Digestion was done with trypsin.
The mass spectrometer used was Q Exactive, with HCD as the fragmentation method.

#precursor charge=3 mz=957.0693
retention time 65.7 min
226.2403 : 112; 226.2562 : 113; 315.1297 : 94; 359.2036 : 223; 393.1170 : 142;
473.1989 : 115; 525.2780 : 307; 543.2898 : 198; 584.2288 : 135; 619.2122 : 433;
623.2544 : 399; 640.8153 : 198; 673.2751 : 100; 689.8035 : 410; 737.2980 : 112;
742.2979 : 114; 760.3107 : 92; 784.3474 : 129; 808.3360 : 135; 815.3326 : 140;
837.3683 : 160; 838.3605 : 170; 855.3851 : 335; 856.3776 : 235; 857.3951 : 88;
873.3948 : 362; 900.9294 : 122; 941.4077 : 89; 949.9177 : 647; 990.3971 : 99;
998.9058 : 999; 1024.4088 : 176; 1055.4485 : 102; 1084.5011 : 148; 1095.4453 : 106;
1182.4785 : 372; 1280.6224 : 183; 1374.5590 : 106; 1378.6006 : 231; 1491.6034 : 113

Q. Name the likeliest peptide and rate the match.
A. EASANEASLPQS(+79.97)PEPVSASEANPS(+79.97)PSR (very high, 98%)

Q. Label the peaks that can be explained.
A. 315.1297: int(ANE), 359.2036: y3, 393.1170: int(PQS(+79.97)), 473.1989: b5, 525.2780: y5-H3PO4, 584.2288: b6-H2O, 619.2122: int(PQS(+79.97)PE), 623.2544: y5, 640.8153: y13-H3PO4^2+, 673.2751: b7, 689.8035: y13^2+, 737.2980: y6, 742.2979: b8-H2O, 760.3107: b8, 808.3360: y7, 837.3683: y16-H3PO4^2+, 855.3851: b9-H2O, 873.3948: b9, 949.9177: y18-H3PO4^2+, 990.3971: y18-NH3^2+, 998.9058: y18^2+, 1024.4088: y9, 1055.4485: y19^2+, 1084.5011: y11-H3PO4, 1095.4453: y10, 1182.4785: y11, 1280.6224: y13-H3PO4, 1378.6006: y13, 1491.6034: b14